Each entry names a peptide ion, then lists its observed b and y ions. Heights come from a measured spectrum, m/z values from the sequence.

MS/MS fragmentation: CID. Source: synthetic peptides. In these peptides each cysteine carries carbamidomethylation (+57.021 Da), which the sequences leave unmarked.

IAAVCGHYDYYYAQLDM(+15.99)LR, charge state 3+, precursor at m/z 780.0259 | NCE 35
256.166 10 b3
288.203 70 y2
355.234 30 b4
396.208 60 y6^2+
431.726 80 y7^2+
435.238 110 y3
494.221 10 b9^2+
513.258 120 y8^2+
550.265 999 y4
572.286 20 b6
575.753 60 b10^2+
594.790 40 y9^2+
657.285 210 b11^2+
663.349 609 y5
676.321 20 y10^2+
709.345 50 b7
733.835 20 y11^2+
738.816 569 b12^2+
774.335 20 b13^2+
791.408 460 y6
815.366 10 y12^2+
838.364 879 b14^2+
862.445 490 y7
872.408 30 b8
894.906 859 b15^2+
912.406 20 y14^2+
952.420 190 b16^2+
987.435 30 b9
992.422 80 y15^2+
1025.508 350 y8
1041.956 60 y16^2+
1077.475 200 y17^2+
1082.479 410 b18^2+
1112.993 40 y18^2+
1150.499 110 b10
1188.572 20 y9
1313.562 280 b11
1476.625 100 b12
1547.662 70 b13

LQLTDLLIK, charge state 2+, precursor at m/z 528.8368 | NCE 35
242.150 350 b2
260.197 20 y2
355.234 90 b3
373.281 20 y3
456.282 20 b4
472.295 40 y8^2+
486.365 40 y4
571.309 10 b5
601.392 40 y5
684.393 10 b6
702.440 280 y6
797.477 40 b7
815.524 999 y7
910.561 30 b8
943.582 20 y8

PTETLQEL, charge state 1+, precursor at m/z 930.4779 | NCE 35
328.150 100 b3
389.203 70 y3
429.198 160 b4
502.287 30 y4
542.282 290 b5
603.335 80 y5
670.341 639 b6
732.377 50 y6
799.383 999 b7
833.425 20 y7

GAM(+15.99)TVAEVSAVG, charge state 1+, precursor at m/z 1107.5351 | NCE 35
676.297 20 b7
775.365 130 b8
862.398 60 b9
933.435 210 b10
1032.503 999 b11

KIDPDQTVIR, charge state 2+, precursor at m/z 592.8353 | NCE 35
242.186 30 b2
288.203 10 y2
357.213 330 b3
414.732 50 y7^2+
472.246 30 y8^2+
488.319 20 y4
528.788 10 y9^2+
569.293 100 b5
616.378 190 y5
731.405 30 y6
828.457 999 y7
897.468 20 b8
943.484 410 y8
1010.552 30 b9
1056.568 190 y9

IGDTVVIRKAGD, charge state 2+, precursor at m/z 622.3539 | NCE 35
262.103 20 y3
286.140 101 b3
379.730 71 y7^2+
387.187 71 b4
390.198 91 y4
427.758 20 b8^2+
429.264 40 y8^2+
479.788 666 y9^2+
486.256 121 b5
491.806 50 b9^2+
527.324 504 b10^2+
537.301 232 y10^2+
546.299 313 y5
555.835 404 b11^2+
565.812 555 y11^2+
585.324 172 b6
659.383 454 y6
698.408 40 b7
758.452 999 y7
854.509 131 b8
857.520 262 y8
958.568 91 y9
982.604 131 b9
1073.595 30 y10
1130.616 40 y11

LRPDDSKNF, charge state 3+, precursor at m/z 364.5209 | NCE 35
166.086 182 y1
241.640 114 b4^2+
248.132 114 y4^2+
270.192 534 b2
280.129 45 y2
299.153 318 b5^2+
305.645 57 y5^2+
342.669 102 b6^2+
406.717 193 b7^2+
408.224 182 y3
411.685 999 y7^2+
463.738 545 b8^2+
482.272 465 b4
489.736 182 y8^2+
495.256 250 y4
597.299 91 b5
610.283 45 y5
684.331 23 b6
812.426 45 b7

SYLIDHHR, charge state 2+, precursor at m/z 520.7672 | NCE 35
175.119 180 y1
251.103 659 b2
282.635 20 y4^2+
312.178 350 y2
339.178 70 y5^2+
364.187 689 b3
365.182 110 b6^2+
395.720 999 y6^2+
449.237 959 y3
477.271 240 b4
564.264 889 y4
592.298 150 b5
677.348 929 y5
729.357 240 b6
790.432 440 y6
866.416 250 b7

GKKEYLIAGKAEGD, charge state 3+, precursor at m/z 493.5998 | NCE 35
186.124 30 b2
191.066 20 y2
314.219 10 b3
324.153 90 y7^2+
360.208 180 b6^2+
380.695 150 y8^2+
416.750 619 b7^2+
443.261 60 b4
452.269 300 b8^2+
519.241 30 y5
544.827 10 b10^2+
576.262 559 y6
580.345 20 b11^2+
606.325 50 b5
644.867 60 b12^2+
647.299 999 y7
673.377 110 b13^2+
719.409 230 b6
760.384 140 y8
832.493 70 b7